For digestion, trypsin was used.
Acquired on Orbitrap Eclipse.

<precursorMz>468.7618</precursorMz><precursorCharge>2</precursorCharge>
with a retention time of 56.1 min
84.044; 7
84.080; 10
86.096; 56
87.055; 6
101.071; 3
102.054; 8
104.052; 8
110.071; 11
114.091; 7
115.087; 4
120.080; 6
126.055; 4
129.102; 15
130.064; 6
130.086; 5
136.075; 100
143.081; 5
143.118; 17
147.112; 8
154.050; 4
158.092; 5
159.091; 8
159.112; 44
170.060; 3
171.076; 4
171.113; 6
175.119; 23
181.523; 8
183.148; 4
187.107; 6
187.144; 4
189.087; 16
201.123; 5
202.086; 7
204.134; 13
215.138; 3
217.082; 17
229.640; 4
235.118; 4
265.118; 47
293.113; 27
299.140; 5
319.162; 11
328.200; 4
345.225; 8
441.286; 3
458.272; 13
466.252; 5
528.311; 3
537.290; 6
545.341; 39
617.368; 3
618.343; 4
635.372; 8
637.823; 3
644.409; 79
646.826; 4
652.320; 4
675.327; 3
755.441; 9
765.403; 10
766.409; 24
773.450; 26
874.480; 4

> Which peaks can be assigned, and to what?
175.119: y1 +R, 345.225: y3 +GL, 545.341: y5 +SL, 644.409: y6 +V, 773.450: y7 +E, 293.113: b2 +YE, 158.092: y1-NH3, 328.200: y3-NH3, 441.286: y4-NH3, 528.311: y5-NH3, 755.441: y7-H2O, 265.118: a2, 143.118: internal LG-CO, 159.112: internal VS-CO, 171.113: internal LG, 187.107: internal VS, 201.123: internal SL, 84.044: imm E-H2O, 86.096: imm L/I, 102.054: imm E, 136.075: imm Y

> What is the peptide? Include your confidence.
YEVSLGLR, 0.99

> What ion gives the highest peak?
m/z 136.075 = imm Y; the immonium ion of tyrosine.

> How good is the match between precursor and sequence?
Taking 468.7611 as the calculated m/z, the error equals +1.5 ppm.

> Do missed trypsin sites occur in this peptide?
None present.